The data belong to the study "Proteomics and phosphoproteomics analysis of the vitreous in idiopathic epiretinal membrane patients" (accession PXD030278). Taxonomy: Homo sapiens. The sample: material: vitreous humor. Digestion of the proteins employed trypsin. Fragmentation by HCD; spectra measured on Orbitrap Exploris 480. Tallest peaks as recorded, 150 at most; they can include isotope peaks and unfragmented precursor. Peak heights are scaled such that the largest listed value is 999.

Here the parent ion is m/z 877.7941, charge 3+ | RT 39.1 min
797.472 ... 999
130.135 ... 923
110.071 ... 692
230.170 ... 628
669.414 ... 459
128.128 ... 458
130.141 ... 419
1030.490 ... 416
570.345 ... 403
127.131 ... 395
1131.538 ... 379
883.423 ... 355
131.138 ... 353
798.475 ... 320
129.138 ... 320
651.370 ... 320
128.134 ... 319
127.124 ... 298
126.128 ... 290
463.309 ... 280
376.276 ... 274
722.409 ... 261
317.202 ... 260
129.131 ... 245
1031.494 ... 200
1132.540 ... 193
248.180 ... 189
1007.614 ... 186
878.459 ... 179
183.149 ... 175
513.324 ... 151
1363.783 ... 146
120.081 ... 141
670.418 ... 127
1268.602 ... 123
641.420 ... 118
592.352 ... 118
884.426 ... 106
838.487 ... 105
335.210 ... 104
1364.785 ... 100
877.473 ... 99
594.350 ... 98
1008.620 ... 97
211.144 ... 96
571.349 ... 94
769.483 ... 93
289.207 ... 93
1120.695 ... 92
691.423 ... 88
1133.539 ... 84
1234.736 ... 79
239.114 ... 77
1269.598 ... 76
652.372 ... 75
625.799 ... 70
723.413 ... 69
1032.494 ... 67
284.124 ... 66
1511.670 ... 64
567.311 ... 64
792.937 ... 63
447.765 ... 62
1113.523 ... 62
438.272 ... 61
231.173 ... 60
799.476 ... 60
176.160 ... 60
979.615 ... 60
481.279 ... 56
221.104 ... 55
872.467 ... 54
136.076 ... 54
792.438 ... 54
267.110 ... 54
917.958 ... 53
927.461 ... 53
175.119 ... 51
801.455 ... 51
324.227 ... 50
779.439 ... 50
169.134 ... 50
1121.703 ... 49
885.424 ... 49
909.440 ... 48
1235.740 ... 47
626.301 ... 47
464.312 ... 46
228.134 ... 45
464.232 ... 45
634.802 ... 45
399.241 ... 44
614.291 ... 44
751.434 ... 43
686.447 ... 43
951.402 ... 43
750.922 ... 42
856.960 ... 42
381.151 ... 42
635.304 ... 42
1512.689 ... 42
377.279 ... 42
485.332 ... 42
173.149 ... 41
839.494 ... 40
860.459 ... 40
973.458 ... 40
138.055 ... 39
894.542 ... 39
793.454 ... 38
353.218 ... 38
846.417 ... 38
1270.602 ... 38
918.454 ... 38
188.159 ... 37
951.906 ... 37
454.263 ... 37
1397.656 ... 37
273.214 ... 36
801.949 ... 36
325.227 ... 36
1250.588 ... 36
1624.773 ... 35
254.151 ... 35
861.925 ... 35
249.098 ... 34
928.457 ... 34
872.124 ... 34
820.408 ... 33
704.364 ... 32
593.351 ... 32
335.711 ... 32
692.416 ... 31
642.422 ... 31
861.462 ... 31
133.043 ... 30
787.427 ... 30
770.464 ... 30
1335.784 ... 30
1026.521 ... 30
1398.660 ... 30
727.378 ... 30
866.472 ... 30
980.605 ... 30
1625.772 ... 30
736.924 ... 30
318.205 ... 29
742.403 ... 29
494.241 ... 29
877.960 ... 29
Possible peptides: no peptide assigned
Measured neutral mass: 2630.360 Da